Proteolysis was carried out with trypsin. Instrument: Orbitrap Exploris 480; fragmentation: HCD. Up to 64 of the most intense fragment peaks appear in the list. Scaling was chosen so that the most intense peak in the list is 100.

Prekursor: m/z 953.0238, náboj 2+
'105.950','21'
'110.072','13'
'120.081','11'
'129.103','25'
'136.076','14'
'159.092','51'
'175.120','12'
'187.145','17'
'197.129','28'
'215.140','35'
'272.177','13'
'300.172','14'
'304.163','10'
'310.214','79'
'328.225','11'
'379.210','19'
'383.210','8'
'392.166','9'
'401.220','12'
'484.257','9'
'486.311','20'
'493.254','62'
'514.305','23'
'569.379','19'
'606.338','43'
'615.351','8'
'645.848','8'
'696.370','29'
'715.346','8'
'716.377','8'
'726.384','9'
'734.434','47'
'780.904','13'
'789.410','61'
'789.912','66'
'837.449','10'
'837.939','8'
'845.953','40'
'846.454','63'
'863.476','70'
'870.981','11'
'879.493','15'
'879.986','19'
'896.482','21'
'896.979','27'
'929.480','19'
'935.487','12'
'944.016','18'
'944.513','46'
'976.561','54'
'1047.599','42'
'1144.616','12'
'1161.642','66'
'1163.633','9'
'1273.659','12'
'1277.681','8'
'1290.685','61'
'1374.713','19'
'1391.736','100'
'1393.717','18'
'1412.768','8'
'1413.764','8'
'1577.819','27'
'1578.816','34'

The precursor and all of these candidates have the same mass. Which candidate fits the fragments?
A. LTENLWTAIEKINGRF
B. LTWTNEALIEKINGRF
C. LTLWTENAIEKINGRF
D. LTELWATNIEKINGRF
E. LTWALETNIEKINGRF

Choice C, LTLWTENAIEKINGRF.

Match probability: 99%
Fragment ions:
- 379.210: y3
- 493.254: y4
- 606.338: y5
- 734.434: y6
- 863.476: y7
- 976.561: y8
- 1047.599: y9
- 1161.642: y10
- 1290.685: y11
- 645.848: y11^2
- 1391.736: y12
- 696.370: y12^2
- 1577.819: y13
- 789.410: y13^2
- 845.953: y14^2
- 896.482: y15^2
- 215.140: b2
- 328.225: b3
- 514.305: b4
- 615.351: b5
- 929.480: b8
- 846.454: y7-NH3
- 1144.616: y10-NH3
- 1273.659: y11-NH3
- 1374.713: y12-NH3
- 780.904: y13-NH3^2
- 197.129: b2-H2O
- 310.214: b3-H2O
- 726.384: b6-H2O
- 187.145: a2
- 486.311: a4
- 944.016: parent-H2O^2
- 944.513: parent-NH3^2
- 272.177: internal LW-CO
- 300.172: internal LW
- 383.210: internal TLW-H2O
- 401.220: internal TLW
- 120.081: imm(F)
- 159.092: imm(W)
- 789.912: y13^2 M+1
- 896.979: y15^2 M+1
- 1578.816: y13 M+1